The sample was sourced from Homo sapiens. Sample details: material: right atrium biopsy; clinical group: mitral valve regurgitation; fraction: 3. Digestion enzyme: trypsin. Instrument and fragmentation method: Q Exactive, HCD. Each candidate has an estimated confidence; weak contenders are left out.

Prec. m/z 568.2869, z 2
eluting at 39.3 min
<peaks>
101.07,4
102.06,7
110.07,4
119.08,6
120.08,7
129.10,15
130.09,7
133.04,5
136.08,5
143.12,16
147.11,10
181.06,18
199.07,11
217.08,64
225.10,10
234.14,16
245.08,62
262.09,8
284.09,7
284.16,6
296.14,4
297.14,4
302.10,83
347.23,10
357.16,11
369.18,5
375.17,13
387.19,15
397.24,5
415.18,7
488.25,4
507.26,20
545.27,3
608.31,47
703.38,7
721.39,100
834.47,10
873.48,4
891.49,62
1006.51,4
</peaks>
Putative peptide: DEGILTC(cam)ISK (0.99)
Modified residues: carbamidomethylation on C7
Calculated monoisotopic mass: 1134.5591 Da
Error: +0.2 ppm
Intensity explained: 84%
Bond coverage: 8 of 9
From protein: Titin (TTN, Q8WZ42)
Position in protein: 34030-34039
What each peak is: immonium E 102.06 | y1-H2O 129.10 | y1-NH3 130.09 | immonium C(cam) 133.04 | y1 147.11 | a2 217.08 | y2 234.14 | b2 245.08 | int. TC(cam) 262.09 | b3-H2O 284.09 | b3 302.10 | y3 347.23 | int. LTC(cam)-H2O 357.16 | int. LTC(cam) 375.17 | a4 387.19 | b4 415.18 | int. ILTC(cam) 488.25 | y4 507.26 | y5 608.31 | y6-H2O 703.38 | y6 721.39 | y7 834.47 | y8-H2O 873.48 | y8 891.49